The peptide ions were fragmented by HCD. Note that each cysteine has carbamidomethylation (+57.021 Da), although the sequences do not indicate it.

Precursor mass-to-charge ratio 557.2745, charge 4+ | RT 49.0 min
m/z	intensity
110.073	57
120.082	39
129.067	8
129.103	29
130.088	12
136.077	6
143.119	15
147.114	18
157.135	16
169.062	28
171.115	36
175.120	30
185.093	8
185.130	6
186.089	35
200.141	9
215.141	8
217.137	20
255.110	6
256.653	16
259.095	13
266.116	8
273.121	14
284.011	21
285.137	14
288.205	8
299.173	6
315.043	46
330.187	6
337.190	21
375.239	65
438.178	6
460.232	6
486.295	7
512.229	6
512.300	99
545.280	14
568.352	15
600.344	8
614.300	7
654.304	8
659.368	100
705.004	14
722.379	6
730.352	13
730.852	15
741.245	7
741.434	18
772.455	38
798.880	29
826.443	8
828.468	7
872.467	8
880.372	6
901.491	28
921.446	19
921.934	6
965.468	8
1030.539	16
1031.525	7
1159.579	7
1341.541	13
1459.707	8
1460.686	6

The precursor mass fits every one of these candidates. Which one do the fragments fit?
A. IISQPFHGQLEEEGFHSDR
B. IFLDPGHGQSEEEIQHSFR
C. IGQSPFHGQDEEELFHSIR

C.

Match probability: 99%
Explained peaks: 110.073 imm H | 120.082 imm F | 143.119 a2 | 171.115 b2 | 175.120 y1 | 185.093 int SP | 186.089 int GQ | 255.110 int GQS-H2O | 256.653 y4 2+ | 259.095 int EE | 273.121 int GQS | 285.137 int FH | 288.205 y2 | 299.173 b3 | 330.187 y5 2+ | 375.239 y3 | 438.178 int HGQD | 512.300 y4 | 614.300 y15 3+ | 659.368 y5 | 705.004 y18 3+ | 730.352 y12 2+ | 730.852 y12 2+ isotope | 772.455 y6 | 798.880 y13 2+ | 901.491 y7 | 1030.539 y8 | 1159.579 y9 | 1459.707 y12